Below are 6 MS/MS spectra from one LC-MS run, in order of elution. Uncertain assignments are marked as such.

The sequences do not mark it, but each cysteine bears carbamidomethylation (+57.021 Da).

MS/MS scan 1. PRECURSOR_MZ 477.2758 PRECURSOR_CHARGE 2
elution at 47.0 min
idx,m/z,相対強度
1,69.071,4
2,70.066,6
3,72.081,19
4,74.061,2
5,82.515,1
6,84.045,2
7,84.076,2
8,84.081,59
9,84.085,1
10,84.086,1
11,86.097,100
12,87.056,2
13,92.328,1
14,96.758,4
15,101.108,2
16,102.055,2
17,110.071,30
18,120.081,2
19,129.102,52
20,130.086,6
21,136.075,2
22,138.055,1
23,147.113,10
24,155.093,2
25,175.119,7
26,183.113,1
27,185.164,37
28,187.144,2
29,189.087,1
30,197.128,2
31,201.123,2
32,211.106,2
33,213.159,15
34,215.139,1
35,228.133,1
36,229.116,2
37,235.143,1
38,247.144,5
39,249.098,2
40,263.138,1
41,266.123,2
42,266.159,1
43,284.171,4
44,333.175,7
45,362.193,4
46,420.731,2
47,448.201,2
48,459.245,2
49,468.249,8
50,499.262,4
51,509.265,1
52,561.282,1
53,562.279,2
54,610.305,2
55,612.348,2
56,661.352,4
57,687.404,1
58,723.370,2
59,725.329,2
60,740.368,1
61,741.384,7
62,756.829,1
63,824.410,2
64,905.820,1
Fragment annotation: 147.113 = y1 +K, 284.171 = y2 +H, 499.262 = y4 +SQ, 612.348 = y5 +L, 741.384 = y6 +E, 420.731 = y7++ +V, 213.159 = b2 +IV, 129.102 = y1-H2O, 130.086 = y1-NH3, 266.159 = y2-H2O, 723.370 = y6-H2O, 362.193 = y6-H2O++, 185.164 = a2, 183.113 = int LS-H2O, 201.123 = int LS, 211.106 = int VE-H2O, 229.116 = int VE, 266.123 = int QH, 72.081 = Imm-V, 84.045 = Imm-E-H2O, 84.081 = Imm-K-NH3, 86.097 = Imm-L/I, 101.108 = Imm-K, 102.055 = Imm-E, 110.071 = Imm-H
Shortlist:
- IVELSQHK (90%)

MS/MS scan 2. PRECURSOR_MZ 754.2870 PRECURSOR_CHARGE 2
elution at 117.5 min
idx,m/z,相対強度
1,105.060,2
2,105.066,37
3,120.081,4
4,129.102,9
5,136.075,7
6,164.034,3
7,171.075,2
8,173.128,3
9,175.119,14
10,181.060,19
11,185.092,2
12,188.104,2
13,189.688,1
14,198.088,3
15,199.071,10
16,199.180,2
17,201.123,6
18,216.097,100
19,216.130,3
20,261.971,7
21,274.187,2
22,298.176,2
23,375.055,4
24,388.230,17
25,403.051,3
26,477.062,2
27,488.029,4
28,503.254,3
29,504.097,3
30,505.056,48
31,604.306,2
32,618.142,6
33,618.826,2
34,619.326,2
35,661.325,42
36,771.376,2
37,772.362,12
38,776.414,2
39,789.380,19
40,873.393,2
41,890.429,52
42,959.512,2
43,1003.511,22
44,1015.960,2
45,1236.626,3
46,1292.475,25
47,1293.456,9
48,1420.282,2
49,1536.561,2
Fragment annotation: -
Shortlist: no peptide assigned

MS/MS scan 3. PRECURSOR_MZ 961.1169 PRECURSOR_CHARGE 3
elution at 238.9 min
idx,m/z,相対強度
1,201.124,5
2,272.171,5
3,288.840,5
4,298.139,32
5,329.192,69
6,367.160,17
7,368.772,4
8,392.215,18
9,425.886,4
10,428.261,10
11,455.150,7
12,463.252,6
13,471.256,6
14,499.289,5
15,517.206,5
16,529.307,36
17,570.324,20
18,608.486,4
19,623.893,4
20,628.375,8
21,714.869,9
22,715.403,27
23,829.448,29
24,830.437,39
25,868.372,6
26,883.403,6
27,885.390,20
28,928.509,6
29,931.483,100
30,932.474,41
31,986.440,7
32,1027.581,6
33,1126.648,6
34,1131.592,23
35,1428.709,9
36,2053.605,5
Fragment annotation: -
Shortlist: no confident match

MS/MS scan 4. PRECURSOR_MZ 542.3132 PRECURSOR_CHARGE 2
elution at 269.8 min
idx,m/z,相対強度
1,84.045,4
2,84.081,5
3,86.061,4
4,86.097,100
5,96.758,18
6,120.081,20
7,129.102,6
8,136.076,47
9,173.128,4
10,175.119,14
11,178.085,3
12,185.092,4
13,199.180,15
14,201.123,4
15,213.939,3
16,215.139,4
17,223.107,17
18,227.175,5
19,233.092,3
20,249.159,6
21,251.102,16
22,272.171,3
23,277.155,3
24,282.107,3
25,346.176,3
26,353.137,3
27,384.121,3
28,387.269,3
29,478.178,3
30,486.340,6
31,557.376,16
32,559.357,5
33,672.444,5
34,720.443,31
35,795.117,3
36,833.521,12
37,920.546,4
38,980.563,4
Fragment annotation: -
Shortlist: not identified

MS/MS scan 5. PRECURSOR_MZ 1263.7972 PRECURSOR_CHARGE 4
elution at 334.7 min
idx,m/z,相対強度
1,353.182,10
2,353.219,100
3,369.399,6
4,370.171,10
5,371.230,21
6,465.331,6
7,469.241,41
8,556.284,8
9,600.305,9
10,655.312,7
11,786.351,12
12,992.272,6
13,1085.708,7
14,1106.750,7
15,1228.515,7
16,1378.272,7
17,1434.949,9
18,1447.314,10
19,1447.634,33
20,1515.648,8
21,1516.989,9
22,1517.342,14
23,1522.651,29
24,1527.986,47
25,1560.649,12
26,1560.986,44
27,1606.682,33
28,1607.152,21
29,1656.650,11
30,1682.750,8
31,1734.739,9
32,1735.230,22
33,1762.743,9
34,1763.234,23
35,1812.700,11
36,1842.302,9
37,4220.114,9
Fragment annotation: -
Shortlist: no peptide assigned

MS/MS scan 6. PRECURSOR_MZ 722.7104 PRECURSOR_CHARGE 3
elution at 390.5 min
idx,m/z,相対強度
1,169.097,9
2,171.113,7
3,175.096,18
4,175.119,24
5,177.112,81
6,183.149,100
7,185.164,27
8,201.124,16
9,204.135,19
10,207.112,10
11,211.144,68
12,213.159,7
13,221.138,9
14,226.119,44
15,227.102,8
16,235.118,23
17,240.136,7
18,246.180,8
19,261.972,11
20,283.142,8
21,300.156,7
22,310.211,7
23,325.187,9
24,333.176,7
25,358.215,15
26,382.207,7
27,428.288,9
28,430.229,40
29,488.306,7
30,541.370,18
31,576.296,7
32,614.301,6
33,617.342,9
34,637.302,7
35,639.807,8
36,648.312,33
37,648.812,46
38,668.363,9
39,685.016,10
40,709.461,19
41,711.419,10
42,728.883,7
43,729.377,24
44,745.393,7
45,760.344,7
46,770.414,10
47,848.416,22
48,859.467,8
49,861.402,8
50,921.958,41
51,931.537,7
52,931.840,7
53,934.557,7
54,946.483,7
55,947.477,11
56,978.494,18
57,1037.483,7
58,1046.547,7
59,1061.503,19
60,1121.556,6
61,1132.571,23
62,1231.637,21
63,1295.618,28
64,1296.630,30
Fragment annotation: -
Shortlist: no reliable match

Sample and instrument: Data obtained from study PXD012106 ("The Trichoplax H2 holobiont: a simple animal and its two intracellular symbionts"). Organism of origin: Trichoplax sp. H2. Recorded for this sample: material: whole animals. Proteins were digested with trypsin. Fragmentation was carried out by HCD, with Q Exactive as the instrument.